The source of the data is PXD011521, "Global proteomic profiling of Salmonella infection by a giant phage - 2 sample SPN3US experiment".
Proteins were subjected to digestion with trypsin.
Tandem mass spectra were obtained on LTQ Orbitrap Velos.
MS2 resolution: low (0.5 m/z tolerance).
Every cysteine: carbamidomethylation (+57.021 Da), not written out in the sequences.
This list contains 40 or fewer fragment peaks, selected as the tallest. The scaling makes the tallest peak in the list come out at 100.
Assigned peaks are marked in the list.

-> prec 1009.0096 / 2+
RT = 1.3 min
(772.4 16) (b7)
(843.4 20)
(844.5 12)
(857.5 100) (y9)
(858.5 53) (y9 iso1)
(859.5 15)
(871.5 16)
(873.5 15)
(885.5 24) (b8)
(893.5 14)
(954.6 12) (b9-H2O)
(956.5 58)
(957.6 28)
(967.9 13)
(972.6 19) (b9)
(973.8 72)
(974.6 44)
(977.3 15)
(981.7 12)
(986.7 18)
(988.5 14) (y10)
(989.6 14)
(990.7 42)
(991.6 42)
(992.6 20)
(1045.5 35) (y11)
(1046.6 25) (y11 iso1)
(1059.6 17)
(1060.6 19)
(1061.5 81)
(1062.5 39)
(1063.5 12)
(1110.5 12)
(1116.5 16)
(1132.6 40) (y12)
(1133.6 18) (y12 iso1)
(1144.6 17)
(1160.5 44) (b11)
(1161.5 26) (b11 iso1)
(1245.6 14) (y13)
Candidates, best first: {"LITDEAELSGMPESALAAAK": "85%"}
PTMs: none; Calculated mass: 2016.0085 Da; Mass error: -1.9 ppm; Cleavages seen: 5 of 19; Precursor neutral mass: 2016.005 Da; Order taken from the database: L1-E7, P12-K20